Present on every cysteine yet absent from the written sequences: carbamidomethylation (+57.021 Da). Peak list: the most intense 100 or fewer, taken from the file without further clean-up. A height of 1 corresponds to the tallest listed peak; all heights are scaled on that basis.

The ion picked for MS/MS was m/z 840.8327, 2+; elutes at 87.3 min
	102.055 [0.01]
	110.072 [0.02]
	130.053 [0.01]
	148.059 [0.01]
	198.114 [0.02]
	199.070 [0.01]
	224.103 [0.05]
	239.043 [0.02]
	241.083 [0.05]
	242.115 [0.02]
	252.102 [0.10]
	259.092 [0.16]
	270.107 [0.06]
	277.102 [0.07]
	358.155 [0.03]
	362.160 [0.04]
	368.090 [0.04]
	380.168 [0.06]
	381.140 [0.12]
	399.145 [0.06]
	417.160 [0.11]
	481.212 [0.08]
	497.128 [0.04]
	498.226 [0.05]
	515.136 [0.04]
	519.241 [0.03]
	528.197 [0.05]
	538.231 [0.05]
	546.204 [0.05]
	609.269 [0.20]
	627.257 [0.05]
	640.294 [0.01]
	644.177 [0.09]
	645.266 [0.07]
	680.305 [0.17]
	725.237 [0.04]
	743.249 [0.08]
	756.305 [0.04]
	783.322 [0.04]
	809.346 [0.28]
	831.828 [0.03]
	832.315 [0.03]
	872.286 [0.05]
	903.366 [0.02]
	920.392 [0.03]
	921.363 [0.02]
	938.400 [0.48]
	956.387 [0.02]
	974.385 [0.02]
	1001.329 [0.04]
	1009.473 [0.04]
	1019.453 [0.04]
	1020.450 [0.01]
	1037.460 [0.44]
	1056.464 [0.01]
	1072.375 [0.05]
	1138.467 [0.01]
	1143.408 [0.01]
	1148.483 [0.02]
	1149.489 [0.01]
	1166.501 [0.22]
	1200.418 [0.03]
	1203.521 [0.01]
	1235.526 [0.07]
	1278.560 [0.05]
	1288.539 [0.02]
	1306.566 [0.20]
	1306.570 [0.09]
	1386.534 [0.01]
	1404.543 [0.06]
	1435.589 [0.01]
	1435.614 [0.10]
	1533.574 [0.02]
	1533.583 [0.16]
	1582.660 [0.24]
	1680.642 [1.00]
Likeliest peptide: HNRSGAADEVES[Phospho]AEE
Match confidence: very strong, 99%
Modifications: phosphorylation on S12; Theoretical neutral mass: 1679.6424 Da; Error: +5.0 ppm; Intensity explained: 65%; Bonds covered: 6 of 14; Precursor neutral mass: 1679.651 Da
Ion assignments: 102.055 immonium E, 110.072 immonium H, 148.059 y1+, 239.043 int(S[Phospho]A), 259.092 y2-H2O+, 277.102 y2+, 417.160 y4-H3PO4+, 497.128 y4-H2O+, 515.136 y4+, 519.241 b10++, 546.204 y5-H3PO4+, 644.177 y5+, 645.266 y6-H3PO4+, 725.237 y6-H2O+, 743.249 y6+, 809.346 b8+, 831.828 prec-H2O++, 832.315 prec-NH3++, 872.286 y7+, 920.392 b9-H2O+, 921.363 b9-NH3+, 938.400 b9+, 1009.473 a10+, 1019.453 b10-H2O+, 1020.450 b10-H2O+ isotope, 1037.460 b10+, 1148.483 b11-H2O+, 1149.489 b11-H2O+ isotope, 1166.501 b11+, 1235.526 b12-H3PO4+, 1306.570 b13-H3PO4+, 1386.534 b13-H2O+, 1404.543 b13+, 1435.614 b14-H3PO4+, 1533.583 b14+, 1680.642 prec+

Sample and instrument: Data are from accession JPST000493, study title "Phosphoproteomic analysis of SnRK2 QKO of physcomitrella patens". Recorded for this sample: organism: Physcomitrella patens. The protein sample was treated with trypsin for digestion. Which instrument? TripleTOF 5600.